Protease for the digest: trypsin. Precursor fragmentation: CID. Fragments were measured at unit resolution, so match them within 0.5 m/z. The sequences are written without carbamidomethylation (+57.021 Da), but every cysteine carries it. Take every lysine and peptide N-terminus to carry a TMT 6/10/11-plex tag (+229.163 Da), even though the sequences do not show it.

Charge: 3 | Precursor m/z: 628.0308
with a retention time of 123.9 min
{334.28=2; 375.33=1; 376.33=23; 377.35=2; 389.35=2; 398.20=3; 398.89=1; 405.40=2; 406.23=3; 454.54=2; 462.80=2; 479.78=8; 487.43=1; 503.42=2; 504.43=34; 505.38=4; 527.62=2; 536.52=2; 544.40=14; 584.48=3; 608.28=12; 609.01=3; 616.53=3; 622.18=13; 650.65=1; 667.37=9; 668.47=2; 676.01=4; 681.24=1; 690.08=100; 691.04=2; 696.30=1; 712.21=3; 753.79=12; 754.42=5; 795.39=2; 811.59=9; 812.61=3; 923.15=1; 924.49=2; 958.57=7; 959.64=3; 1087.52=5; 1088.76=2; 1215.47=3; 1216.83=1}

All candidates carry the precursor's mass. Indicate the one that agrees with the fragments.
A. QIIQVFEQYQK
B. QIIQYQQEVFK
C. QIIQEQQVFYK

A (QIIQVFEQYQK). Count of matched b and y ions: 15 for A, 5 for B and 3 for C.

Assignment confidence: 99%
Marked peaks: 376.33 is y(1), 504.43 is y(2), 667.37 is y(3), 795.39 is y(4), 398.20 is y(4)^2, 924.49 is y(5), 584.48 is b(3), 811.59 is b(5), 406.23 is b(5)^2, 958.57 is b(6), 479.78 is b(6)^2, 1087.52 is b(7), 544.40 is b(7)^2, 608.28 is b(8)^2, 690.08 is b(9)^2, 753.79 is b(10)^2 or y(10)-18^2, 622.18 is precursor-18^3, 377.35 is y(1) iso1, 505.38 is y(2) iso1, 668.47 is y(3) iso1, 812.61 is b(5) iso1, 959.64 is b(6) iso1